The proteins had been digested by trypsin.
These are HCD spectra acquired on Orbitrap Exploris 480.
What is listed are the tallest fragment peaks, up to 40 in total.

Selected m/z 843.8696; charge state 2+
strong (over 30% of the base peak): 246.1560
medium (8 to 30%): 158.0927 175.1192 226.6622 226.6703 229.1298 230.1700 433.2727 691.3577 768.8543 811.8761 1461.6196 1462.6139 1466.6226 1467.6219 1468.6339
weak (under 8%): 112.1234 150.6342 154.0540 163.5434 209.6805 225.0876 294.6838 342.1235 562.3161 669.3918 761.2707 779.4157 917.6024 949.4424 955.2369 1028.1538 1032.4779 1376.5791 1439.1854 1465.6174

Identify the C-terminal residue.
The residue is arginine (R).

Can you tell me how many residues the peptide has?
It has 11 residues.

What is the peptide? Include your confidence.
{"[+304.2071]-QEEEEM[+15.9949]ETDAR": "confident, 99%"}

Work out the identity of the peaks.
158.0927 (y1-17), 175.1192 (y1), 229.1298 (y2-17), 246.1560 (y2), 433.2727 (b1), 562.3161 (b2), 691.3577 (b3), 811.8761 (precursor-64^2+), 949.4424 (b5), 1032.4779 (b6-64)

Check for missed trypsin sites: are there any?
The peptide contains none.

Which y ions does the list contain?
y1 and y2.